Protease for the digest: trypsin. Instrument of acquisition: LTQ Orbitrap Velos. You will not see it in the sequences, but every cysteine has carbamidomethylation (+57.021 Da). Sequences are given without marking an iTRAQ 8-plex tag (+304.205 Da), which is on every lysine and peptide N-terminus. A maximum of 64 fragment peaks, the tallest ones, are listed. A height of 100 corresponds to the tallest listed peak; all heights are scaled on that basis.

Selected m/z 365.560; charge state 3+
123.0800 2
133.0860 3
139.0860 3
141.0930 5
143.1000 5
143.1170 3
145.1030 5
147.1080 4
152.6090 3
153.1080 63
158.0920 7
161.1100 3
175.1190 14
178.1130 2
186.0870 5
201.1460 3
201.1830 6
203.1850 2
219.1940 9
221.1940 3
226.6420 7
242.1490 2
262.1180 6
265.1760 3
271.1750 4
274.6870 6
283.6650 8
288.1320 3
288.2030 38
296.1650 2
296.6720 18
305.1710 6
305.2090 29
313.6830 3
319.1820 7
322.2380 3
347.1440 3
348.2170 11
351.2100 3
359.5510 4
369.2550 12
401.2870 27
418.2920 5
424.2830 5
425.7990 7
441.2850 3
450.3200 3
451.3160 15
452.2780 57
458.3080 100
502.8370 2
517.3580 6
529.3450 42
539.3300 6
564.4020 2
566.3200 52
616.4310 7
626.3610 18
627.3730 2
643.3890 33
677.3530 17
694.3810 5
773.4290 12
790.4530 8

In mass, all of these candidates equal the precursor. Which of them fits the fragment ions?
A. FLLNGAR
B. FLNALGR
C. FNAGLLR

Pick C, FNAGLLR.

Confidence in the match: secure
Peak labels:
175.1190 → y1
288.2030 → y2
401.2870 → y3
201.1460 → y3(2+)
458.3080 → y4
529.3450 → y5
265.1760 → y5(2+)
643.3890 → y6
452.2780 → b1
566.3200 → b2
694.3810 → b4
158.0920 → y1-NH3
271.1750 → y2-NH3
441.2850 → y4-NH3
626.3610 → y6-NH3
313.6830 → y6-NH3(2+)
677.3530 → b4-NH3
424.2830 → a1
359.5510 → precursor-H2O(3+)
186.0870 → int NA
242.1490 → int AGL